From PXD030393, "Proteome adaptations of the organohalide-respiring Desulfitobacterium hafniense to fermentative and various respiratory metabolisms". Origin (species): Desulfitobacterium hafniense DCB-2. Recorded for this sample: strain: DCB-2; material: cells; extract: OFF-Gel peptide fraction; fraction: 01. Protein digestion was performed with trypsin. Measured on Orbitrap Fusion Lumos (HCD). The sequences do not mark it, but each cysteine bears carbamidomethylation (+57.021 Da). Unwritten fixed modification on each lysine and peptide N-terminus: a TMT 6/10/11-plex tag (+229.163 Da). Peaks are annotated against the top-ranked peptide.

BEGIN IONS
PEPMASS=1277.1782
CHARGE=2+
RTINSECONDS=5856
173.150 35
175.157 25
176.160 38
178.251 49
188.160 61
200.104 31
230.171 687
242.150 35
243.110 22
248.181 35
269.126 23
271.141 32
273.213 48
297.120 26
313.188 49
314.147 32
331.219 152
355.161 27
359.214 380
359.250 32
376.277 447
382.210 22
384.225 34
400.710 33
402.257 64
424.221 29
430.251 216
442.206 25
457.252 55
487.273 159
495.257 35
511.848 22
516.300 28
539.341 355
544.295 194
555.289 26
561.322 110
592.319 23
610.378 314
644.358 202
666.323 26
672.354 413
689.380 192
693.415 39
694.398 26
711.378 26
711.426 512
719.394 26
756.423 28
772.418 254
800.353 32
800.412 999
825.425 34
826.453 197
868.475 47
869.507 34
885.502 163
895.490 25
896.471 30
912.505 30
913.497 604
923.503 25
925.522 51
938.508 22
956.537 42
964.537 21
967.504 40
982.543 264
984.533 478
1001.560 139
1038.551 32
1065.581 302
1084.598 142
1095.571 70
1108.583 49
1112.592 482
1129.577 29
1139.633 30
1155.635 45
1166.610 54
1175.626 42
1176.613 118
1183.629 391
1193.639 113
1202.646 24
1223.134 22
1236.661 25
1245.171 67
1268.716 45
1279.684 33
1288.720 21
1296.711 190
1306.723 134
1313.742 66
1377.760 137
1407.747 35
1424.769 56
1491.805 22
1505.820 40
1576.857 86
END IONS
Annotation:
376.277 → y1
539.341 → y2
610.378 → y3
711.426 → y4
826.453 → y5
925.522 → y6
982.543 → y7
1129.577 → y8
359.214 → b1
430.251 → b2
487.273 → b3
544.295 → b4
672.354 → b5
800.412 → b6
913.497 → b7
984.533 → b8
1112.592 → b9
1183.629 → b10
1296.711 → b11
1424.769 → b12
359.250 → y1-NH3
693.415 → y4-H2O
694.398 → y4-NH3
964.537 → y7-H2O
1065.581 → y8-CH4SO
1193.639 → y9-CH4SO
1306.723 → y10-CH4SO
1377.760 → y11-CH4SO
1505.820 → y12-CH4SO
1576.857 → y13-CH4SO
868.475 → y14-H2O 2+
895.490 → b7-H2O
896.471 → b7-NH3
967.504 → b8-NH3
1095.571 → b9-NH3
1166.610 → b10-NH3
1279.684 → b11-NH3
1407.747 → b12-NH3
331.219 → a1
402.257 → a2
516.300 → a4
644.358 → a5
772.418 → a6
885.502 → a7
956.537 → a8
1084.598 → a9
1155.635 → a10
1268.716 → a11
1245.171 → parent-CH4SO 2+
200.104 → internal AQ
242.150 → internal QI
243.110 → internal GGQ
271.141 → internal AQA
313.188 → internal QIA
314.147 → internal GQQ
384.225 → internal IAQA
230.171 → tag ion
Peptide call: EAGGQQIAQALQM(ox)GVDTAYK
Match confidence: 99%
Mods: oxidation on M13; Elemental formula: C104[13C]8H183N27[15N]2O36S; Precursor error: +4.2 ppm; Cleavages seen: 19 of 19; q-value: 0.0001; Protein match: Dak phosphatase (Dhaf_3837, B8FS65); Position in protein: 107-126; Species: Desulfitobacterium hafniense; Stretches of unproven order: none